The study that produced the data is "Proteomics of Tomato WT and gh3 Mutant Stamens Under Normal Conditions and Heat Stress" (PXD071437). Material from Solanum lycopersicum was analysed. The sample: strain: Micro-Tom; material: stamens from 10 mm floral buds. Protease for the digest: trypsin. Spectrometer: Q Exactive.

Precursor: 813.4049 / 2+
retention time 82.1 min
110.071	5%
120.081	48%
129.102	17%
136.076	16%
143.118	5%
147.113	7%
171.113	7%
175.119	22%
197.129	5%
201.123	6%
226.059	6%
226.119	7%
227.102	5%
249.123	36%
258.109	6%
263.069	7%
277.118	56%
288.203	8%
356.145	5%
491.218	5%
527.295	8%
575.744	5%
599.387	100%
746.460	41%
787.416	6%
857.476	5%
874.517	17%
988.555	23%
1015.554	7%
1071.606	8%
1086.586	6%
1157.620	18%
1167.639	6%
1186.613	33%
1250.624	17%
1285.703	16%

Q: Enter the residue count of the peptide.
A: 13 residues.

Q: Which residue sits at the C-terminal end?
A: R, that is, arginine.

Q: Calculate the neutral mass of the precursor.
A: 1624.795 Da, calculated as (m/z − 1.00728) × 2.

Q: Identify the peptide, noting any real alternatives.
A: FEVDM[Oxidation]NQFPTLLR (confidence 99%)

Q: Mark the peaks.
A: 175.119 y1, 288.203 y2, 599.387 y5, 746.460 y6, 874.517 y7, 988.555 y8, 1250.624 y10, 277.118 b2, 491.218 b4, 857.476 y7-NH3, 249.123 a2, 263.069 int. DM[Oxidation], 120.081 immonium F

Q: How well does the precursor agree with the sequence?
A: From the calculated m/z, 813.4032, an error of +2.0 ppm follows.

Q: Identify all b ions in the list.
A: b2 and b4.